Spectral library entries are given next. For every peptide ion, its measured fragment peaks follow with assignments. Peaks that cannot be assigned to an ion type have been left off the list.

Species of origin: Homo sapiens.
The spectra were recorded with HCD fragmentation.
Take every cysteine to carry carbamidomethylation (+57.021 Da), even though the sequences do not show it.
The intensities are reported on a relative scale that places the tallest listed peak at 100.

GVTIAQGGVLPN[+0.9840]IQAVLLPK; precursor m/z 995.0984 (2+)
185.128 9 IA internal
200.102 9 AQ internal
214.119 9 GGV internal
230.149 13 a(3)
240.134 65 b(3)-H2O
244.165 39 y(2)
258.145 34 b(3)
313.187 10 IAQ internal
342.178 10 QGGV internal
353.218 83 b(4)-H2O
357.249 11 y(3)
371.230 25 b(4)
442.266 32 b(5)
570.328 19 b(6)
624.338 17 PN[+0.9840]IQAV internal
627.349 21 b(7)
684.370 34 b(8)
755.446 17 a(9)
783.437 29 b(9)
881.579 14 y(8)
1093.663 100 y(10)
1206.751 31 y(11)
1403.748 8 b(15)-NH3
1419.857 41 y(14)
1530.893 8 y(15)-NH3
1531.884 10 y(15)-NH3 13C
1547.912 13 y(15)
1618.953 26 y(16)
Confidence in the match: good, 90%